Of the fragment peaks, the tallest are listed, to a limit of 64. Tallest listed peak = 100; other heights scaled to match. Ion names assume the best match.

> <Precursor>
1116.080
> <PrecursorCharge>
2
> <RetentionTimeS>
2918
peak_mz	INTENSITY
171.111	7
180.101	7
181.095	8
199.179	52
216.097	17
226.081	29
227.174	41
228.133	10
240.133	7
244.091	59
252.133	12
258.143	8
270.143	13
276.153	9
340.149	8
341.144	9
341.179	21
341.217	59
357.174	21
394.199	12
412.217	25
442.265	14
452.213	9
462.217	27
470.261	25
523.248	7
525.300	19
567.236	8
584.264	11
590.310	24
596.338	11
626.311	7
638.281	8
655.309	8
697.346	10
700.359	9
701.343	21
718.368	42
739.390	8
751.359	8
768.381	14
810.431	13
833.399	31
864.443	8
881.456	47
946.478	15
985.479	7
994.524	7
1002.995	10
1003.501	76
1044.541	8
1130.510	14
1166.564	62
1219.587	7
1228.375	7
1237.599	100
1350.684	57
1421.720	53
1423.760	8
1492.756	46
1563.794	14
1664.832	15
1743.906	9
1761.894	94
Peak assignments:
276.153  y2
462.217  y4
590.310  y5
718.368  y6
833.399  y7
946.478  y8
1003.501  y9
1166.564  y10
1237.599  y11
1350.684  y12
1421.720  y13
1492.756  y14
1563.794  y15
1664.832  y16
1761.894  y17
1002.995  y19(2+)
227.174  b2
341.217  b3
470.261  b4
739.390  b7
810.431  b8
258.143  y2-H2O
700.359  y6-H2O
701.343  y6-NH3
1219.587  y11-H2O
864.443  b9-NH3
199.179  a2
442.265  a4
171.111  internal-GL
216.097  internal-NE-CO
226.081  internal-NE-H2O
228.133  internal-IN
244.091  internal-NE
252.133  internal-PTA-H2O
270.143  internal-PTA
341.144  internal-NEP
341.179  internal-PTAA
357.174  internal-INE
412.217  internal-PTAAA
525.300  internal-PTAAAI
Assignment: IINEPTAAAIAYGLDQKGEEK
ID confidence: very high, 99%
Runners-up: nothing close
Chemical formula: C98H159N25O34
Monoisotopic mass: 2230.1481 Da
Share of listed intensity explained: 82%
Organism: Phaeodactylum tricornutum
Neutral mass: 2230.145 Da

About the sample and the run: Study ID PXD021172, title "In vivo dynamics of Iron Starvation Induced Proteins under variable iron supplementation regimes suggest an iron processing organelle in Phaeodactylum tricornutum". Species of origin: Phaeodactylum tricornutum. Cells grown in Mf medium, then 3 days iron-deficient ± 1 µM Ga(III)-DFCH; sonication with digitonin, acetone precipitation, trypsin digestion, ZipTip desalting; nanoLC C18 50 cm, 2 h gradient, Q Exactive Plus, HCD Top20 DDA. Recorded for this sample: material: cells. The protein sample was treated with trypsin for digestion. The spectra were recorded on Q Exactive Plus.